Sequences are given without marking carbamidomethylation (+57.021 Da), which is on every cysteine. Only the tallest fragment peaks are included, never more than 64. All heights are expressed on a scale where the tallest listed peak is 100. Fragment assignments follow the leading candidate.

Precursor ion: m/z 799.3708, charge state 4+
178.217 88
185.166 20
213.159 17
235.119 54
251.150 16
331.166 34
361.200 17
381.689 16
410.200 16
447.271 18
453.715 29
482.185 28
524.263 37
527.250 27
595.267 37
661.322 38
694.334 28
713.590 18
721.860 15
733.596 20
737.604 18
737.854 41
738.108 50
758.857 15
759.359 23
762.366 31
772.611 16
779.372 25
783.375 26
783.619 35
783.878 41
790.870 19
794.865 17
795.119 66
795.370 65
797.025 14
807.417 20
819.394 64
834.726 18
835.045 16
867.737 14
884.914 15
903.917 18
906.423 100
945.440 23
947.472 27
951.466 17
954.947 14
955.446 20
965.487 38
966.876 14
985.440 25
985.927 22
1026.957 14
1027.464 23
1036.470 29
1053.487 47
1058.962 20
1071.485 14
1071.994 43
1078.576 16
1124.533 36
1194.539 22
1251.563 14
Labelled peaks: 361.200: y2 | 524.263: y3 | 661.322: y4 | 331.166: y4^2 | 762.366: y5 | 381.689: y5^2 | 819.394: y6 | 410.200: y6^2 | 906.423: y7 | 453.715: y7^2 | 1053.487: y8 | 527.250: y8^2 | 1124.533: y9 | 758.857: y13^2 | 985.440: y17^2 | 1058.962: y18^2 | 1194.539: y21^2 | 737.604: y26^4 | 482.185: b4 | 595.267: b5 | 694.334: b6 | 807.417: b7 | 965.487: b9 | 1078.576: b10 | 903.917: b17^2 | 1071.485: b20^2 | 945.440: b26^3 | 1036.470: y8-NH3 | 947.472: b9-H2O | 1026.957: b19-H2O^2 | 1027.464: b19-NH3^2 | 783.375: parent-CH4SO^4 | 794.865: parent-H2O^4 | 795.119: parent-NH3^4 | 185.166: int(LV-CO) | 213.159: int(LV) | 235.119: int(PH) | 251.150: int(HL) | 447.271: int(PHLV) | 737.854: y26^4+i | 738.108: y26^4+2i | 759.359: y13^2+i | 783.619: parent-CH4SO^4+i | 795.370: parent-NH3^4+i
ID: CSPHLVLSALM[+15.9949]SDNHGATYAFSGTHYWR, probability 0.99
Mods: oxidation on M11
Theoretical neutral mass: 3193.4498 Da
Matched intensity: 75%
Bond coverage: 18 of 27
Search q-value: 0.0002
Observed mass: 3193.454 Da
Residues whose order the peaks leave open: C1-S2, P3-H4, S8-A9, S12-H15, G16-A17, T18-Y19, W27-R28

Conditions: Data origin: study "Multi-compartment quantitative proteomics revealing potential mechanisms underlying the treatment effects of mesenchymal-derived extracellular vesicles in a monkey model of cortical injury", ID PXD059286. The specimen is from Macaca mulatta. Conditions of this sample: material: depleted plasma; health: cortical injury of primary motor cortex; time: 14 days after injury (before second infusion). Proteolysis: trypsin. Data were collected with HCD fragmentation on Orbitrap Fusion Lumos.